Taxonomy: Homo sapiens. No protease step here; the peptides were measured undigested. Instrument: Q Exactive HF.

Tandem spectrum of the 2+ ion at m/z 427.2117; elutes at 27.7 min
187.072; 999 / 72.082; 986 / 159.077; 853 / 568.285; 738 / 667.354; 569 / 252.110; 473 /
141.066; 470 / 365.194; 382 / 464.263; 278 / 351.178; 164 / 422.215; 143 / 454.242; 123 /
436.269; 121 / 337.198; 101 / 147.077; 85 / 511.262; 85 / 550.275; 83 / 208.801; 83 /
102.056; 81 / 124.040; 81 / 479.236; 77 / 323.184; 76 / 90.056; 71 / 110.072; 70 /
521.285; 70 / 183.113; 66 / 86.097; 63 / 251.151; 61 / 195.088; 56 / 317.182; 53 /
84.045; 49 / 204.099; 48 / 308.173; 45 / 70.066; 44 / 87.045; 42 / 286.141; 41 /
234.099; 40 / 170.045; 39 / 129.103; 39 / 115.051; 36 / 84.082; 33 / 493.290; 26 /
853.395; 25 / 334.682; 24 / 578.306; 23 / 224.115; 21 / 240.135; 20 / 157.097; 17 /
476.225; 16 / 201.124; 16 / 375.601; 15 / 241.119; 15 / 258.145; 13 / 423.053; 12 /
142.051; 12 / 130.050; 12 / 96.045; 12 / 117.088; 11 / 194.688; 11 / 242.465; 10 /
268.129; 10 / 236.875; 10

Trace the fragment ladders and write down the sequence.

The precursor sits at m/z 427.2117 with charge 2+, so the neutral mass is 852.409 Da.

y ladder, read from the C-terminal end, beginning with water plus a proton (19.018):
y1 90.056: +71.038 = A
y2 147.077: +57.021 = G
y3 204.099: +57.022 = G
y4 317.182: +113.083 = L/I
y5 454.242: +137.060 = H
y6 511.262: +57.020 = G
y7 568.285: +57.023 = G
y8 667.354: +99.069 = V
From the last y ion to the intact peptide (MH+): 186.06 = a gap, perhaps W, or A + D, or E + G

b series from the N-terminal end, starting value H+ (1.007):
b(n) 187.072: +186.065 = a gap, perhaps W, or A + D, or E + G
b(n) 286.141: +99.069 = V

Partial sequence: [186.065 Da]VGGHLGGA. Each L may be isoleucine.

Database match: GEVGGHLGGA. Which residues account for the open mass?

GE accounts for the 186.065 gap (calc. 186.064).
The peptide's calculated mass is 852.409 Da.

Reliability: near certain, 99%
Assigned peaks: 72.082 (immonium V), 84.045 (immonium E-H2O), 86.097 (immonium L/I), 90.056 (y1), 102.056 (immonium E), 110.072 (immonium H), 115.051 (int GG), 129.103 (int VG-CO), 147.077 (y2), 157.097 (int VG), 159.077 (a2), 187.072 (b2), 195.088 (int GH), 204.099 (y3), 251.151 (int HL), 252.110 (int GGH), 258.145 (a3), 268.129 (b3-H2O), 286.141 (b3), 308.173 (int GHL), 317.182 (y4), 351.178 (int VGGH), 365.194 (int GGHL), 454.242 (y5), 511.262 (y6), 568.285 (y7), 667.354 (y8)